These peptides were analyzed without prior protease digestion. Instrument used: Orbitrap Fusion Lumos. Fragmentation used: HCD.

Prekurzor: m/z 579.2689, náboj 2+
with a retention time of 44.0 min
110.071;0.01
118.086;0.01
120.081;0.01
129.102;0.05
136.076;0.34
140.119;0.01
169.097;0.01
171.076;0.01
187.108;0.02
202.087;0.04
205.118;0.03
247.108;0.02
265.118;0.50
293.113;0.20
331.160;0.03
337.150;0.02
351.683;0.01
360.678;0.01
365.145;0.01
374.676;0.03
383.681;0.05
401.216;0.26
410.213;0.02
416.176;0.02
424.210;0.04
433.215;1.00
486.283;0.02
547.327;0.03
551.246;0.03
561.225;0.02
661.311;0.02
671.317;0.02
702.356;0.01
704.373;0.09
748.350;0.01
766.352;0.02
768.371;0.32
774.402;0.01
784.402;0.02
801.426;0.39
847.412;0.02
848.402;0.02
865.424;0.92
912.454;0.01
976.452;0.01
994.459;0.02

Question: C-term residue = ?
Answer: Valine, V.

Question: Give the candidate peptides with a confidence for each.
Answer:
  YEPPRYM[Oxidation]SV (0.99)

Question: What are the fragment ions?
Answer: y1+ at 118.086, Y immonium at 136.076, y2-H2O+ at 187.108, y2+ at 205.118, a2+ at 265.118, b2+ at 293.113, y7-CH4SO++ at 401.216, y7-H2O++ at 424.210, y7++ at 433.215, internal-PPRYM[Oxidation] at 661.311, y5+ at 671.317, y6-CH4SO+ at 704.373, y6+ at 768.371, y7-CH4SO+ at 801.426, y7-H2O+ at 847.412, y7-NH3+ at 848.402, y7+ at 865.424, y8-H2O+ at 976.452, y8+ at 994.459

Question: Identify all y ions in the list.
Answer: y1, y2, y5, y6, y7 and y8.

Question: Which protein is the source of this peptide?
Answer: Diphthine methyl ester synthase (DPH5, Q9H2P9), residues 182 to 190.

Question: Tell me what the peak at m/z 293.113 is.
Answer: The peak at m/z 293.113 belongs to b2+, i.e. the first 2 residues (YE), charge 1+.